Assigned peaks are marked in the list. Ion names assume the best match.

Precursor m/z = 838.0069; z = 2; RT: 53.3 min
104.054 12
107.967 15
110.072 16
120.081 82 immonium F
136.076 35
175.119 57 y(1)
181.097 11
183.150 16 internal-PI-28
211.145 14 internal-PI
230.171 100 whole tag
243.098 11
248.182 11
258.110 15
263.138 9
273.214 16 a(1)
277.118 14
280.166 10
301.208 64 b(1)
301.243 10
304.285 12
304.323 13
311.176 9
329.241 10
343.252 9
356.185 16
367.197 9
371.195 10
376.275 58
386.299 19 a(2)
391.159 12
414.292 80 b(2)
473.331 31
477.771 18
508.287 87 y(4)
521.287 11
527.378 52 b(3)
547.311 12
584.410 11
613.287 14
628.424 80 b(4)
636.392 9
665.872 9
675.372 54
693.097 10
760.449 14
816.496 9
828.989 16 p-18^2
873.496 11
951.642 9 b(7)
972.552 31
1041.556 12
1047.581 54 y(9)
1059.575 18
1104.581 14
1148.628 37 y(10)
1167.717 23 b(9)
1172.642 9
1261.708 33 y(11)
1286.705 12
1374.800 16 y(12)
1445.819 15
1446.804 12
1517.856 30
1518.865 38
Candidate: [TMT6plex]-AILTPILTDFSVR
Est. probability: 99%
Elemental formula: C75[13C]4H132N17[15N]O21
Mass error: +4.4 ppm
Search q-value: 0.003
Stretches of unproven order: P5-L7, T8-D9, F10-V12

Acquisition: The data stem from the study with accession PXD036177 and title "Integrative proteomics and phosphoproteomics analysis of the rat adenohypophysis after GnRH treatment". Sampled organism(s): Rattus norvegicus. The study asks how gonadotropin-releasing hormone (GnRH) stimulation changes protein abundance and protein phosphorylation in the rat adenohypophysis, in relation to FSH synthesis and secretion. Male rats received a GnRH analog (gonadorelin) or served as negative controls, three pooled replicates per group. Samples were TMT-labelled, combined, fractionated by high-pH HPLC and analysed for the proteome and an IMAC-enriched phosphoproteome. The sample: material: adenohypophysis; multiplexed conditions: negative control and GnRH (gonadorelin) treated. Protein cleavage by trypsin. Spectra were acquired by HCD fragmentation; the instrument was Q Exactive HF.